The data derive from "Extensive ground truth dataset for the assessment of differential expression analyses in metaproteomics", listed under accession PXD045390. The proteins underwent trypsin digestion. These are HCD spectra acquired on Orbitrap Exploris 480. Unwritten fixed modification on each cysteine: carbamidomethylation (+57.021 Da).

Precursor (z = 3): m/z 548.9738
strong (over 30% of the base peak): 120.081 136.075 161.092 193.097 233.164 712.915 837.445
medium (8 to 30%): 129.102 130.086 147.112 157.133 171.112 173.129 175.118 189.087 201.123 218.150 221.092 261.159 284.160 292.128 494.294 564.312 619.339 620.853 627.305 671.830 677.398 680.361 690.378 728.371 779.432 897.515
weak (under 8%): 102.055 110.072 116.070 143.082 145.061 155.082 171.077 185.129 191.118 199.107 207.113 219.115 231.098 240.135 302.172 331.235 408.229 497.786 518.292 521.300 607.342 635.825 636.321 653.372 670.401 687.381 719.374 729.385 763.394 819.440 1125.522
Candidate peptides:
1. GYALLSQEIPELRR, 90%
Chemical formula: C73H121N21O22 | Calculated mass: 1643.8995 Da | Share of listed intensity explained: 27% | Cleavages seen: 6 of 13 | Measured neutral mass: 1643.900 Da
Labelled peaks:
- a2+, 193.097
- y12++, 712.915
- imm. Y, 136.075
- b2+, 221.092
- y10++, 620.853
- b3+, 292.128
- y11++, 677.398
- y9++, 564.312
- y1+, 175.118
- b5+, 518.292
- imm. E, 102.055
- y5+, 670.401
- y5-NH3+, 653.372
Apparently also in the isolation window: FIFATTEIR, 2+, precursor 549.30. Ions: b2+ 261.159, b3+ 408.229, y5+ 619.339, y6+ 690.378, y7+ 837.445